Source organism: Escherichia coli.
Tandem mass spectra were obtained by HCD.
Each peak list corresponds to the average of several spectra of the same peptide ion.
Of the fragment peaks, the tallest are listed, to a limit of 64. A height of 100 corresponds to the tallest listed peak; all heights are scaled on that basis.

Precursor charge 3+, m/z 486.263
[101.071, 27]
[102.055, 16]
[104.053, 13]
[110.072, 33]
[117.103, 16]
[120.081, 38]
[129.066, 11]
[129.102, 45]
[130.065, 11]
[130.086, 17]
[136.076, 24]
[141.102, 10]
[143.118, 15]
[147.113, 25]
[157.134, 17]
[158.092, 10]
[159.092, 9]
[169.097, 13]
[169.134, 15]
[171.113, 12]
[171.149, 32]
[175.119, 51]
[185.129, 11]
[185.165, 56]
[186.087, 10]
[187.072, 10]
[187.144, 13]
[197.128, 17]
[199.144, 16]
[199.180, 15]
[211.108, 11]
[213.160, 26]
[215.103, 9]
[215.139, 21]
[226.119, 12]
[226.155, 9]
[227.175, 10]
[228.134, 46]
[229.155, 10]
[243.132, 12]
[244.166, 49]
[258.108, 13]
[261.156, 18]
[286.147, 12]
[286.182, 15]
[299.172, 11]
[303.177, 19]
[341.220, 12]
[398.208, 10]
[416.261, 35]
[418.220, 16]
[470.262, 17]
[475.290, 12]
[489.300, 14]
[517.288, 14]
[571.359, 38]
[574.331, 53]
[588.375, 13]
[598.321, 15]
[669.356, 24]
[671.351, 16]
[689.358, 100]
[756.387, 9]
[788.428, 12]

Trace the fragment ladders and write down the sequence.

The precursor's neutral mass is 1455.767 Da, given m/z 486.263 and charge 3+.

y ladder from the C-terminus, baseline water + proton = 19.018:
y1 175.119: +156.101 = R
y2 303.177: +128.058 = Q
y3 416.261: +113.084 = L/I
y5 574.331: +158.070 = a gap (could be A + S, or G + T, in either order)
y6 689.358: +115.027 = D
y7 788.428: +99.070 = V
Delta mass, final y ion to intact peptide (MH+): 668.35 = a gap that this step does not resolve

From a start of one proton (1.007), the b ions read from the N-terminal end:
b2 228.134: +227.127 = a gap (could be A + R, or L/I + N, or Q + V, in either order)
b3 341.220: +113.086 = L/I
b4 470.262: +129.042 = E
b5 598.321: +128.059 = Q
b6 669.356: +71.035 = A

Combined: [gap 227.127]LEQAVD[gap 158.070]LQR. These steps give only the mass of each gap. Any L could be I.

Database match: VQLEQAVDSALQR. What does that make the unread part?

VQ accounts for the 227.127 gap (calc. 227.127).
SA accounts for the 158.070 gap (calc. 158.069).
The peptide's calculated mass is 1455.768 Da.

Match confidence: 99%
Interpreted peaks: 689.358 -> y6 | 574.331 -> y5 | 175.119 -> y1 | 228.134 -> b2 | 416.261 -> y3 | 101.071 -> Imm-Q | 669.356 -> b6 | 303.177 -> y2 | 470.262 -> b4 | 102.055 -> Imm-E | 671.351 -> y6-H2O | 598.321 -> b5 | 286.147 -> y2-NH3 | 788.428 -> y7 | 341.220 -> b3 | 211.108 -> b2-NH3 | 299.172 -> int QAV | 158.092 -> y1-NH3